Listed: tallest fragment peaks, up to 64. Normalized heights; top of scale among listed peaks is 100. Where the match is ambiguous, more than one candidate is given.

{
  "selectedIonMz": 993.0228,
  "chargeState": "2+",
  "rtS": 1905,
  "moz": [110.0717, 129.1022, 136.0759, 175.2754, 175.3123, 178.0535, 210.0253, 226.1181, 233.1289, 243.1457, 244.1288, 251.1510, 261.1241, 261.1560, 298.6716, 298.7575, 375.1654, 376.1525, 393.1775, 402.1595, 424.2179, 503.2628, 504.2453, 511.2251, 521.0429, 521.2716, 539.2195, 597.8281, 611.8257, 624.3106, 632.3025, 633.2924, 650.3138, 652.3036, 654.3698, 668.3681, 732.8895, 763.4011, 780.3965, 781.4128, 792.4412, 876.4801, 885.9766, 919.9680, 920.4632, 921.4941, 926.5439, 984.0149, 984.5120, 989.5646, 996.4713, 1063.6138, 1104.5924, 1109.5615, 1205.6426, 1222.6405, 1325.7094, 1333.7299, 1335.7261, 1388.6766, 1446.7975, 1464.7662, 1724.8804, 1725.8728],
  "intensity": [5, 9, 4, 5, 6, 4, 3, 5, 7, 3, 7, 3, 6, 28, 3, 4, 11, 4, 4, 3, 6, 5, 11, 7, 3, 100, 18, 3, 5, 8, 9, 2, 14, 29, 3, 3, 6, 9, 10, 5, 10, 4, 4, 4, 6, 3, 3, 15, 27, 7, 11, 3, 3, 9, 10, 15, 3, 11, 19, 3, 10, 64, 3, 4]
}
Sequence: SGAGEHLKTDLLLEPYNK [99%]
Mods: none; Theoretical neutral mass: 1984.0266 Da; Explained intensity: 88%; Bonds covered: 13 of 17; Protein match: Myosin-9 (MYH9, P35579); Position in protein: 282-299; Order not shown by the fragments: S1-E5
Fragment ions:
H immonium 110.07
y1-H2O 129.10
Y immonium 136.08
internal PY-CO 233.13
y2-H2O 243.15
y2-NH3 244.13
internal HL 251.15
internal PY 261.12
y2 261.16
internal PYN 375.17
b5 402.16
y3 424.22
y4-H2O 503.26
y4-NH3 504.25
a6 511.23
y4 521.27
b6 539.22
b12 2+ 611.83
a7 624.31
y5-H2O 632.30
y5-NH3 633.29
y5 650.31
b7 652.30
b13 2+ 668.37
b14 2+ 732.89
y6 763.40
b8 780.40
b15 2+ 781.41
y13 2+ 792.44
y7 876.48
b17 2+ 919.97
b17 2+ iso1 920.46
prec-H2O 2+ 984.01
prec-NH3 2+ 984.51
y8 989.56
b10 996.47
y9 1104.59
b11 1109.56
y10 1205.64
b12 1222.64
y11 1333.73
b13 1335.73
b14 1464.77
b16 1724.88
b16 iso1 1725.87

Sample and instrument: Source species: Homo sapiens. The sample: strain: HUVEC; material: endothelial cell lysate immunoprecipitate; treatment: VEGF; time: 60 min; method: nanoLC-MS/MS Q Exactive, label-free DDA. Fragmentation mode: HCD.